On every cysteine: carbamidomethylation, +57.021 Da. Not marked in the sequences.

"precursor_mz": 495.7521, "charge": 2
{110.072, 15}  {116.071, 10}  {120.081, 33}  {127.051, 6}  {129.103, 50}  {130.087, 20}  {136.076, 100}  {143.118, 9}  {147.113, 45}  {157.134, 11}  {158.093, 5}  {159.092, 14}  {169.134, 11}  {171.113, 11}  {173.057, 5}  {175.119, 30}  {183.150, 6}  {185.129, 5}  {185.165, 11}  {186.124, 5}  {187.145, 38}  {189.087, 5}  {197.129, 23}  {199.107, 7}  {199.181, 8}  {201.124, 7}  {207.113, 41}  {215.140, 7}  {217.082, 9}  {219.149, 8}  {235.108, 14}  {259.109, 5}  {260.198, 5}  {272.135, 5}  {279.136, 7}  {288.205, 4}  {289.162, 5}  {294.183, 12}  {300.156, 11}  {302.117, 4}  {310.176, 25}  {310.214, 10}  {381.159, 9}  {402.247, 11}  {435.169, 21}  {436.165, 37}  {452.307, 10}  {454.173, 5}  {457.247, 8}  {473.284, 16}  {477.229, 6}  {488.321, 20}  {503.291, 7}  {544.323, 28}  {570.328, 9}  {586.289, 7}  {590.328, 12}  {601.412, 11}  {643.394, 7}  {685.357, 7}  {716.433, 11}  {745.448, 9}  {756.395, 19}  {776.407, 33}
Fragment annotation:
  120.081 immonium F
  129.103 y1-18
  130.087 y1-17
  136.076 immonium Y
  147.113 y1
  207.113 a2
  235.108 b2
  294.183 y2
  300.156 AVE internal
  457.247 y3
  586.289 y4
  685.357 y5
  756.395 y6
Suggested sequence: AYAVEYFK, probability 99%
Error: +3.8 ppm
Explained intensity: 38%
Cleavages seen: 6 of 7
From protein: Glucose-methanol-choline oxidoreductase N-terminal domain-containing protein (A0A8R1WIU0)
Stretches of unproven order: A1-Y2
Likely interfering peptide: ALQNAESEVAALNR (3+), giving y1 175.119, b2 185.129, y2 289.162, y3 402.247, y4 473.284, y5 544.323, y6 643.394

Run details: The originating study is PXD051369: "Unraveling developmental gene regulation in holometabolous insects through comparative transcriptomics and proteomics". The sample was sourced from Bombyx mori. Recorded for this sample: material: whole animal; time: pupa, day 3 post-pupation; stage: pupa. Peptides were generated by digestion with trypsin. MS/MS on Orbitrap Exploris 480, fragmentation by HCD.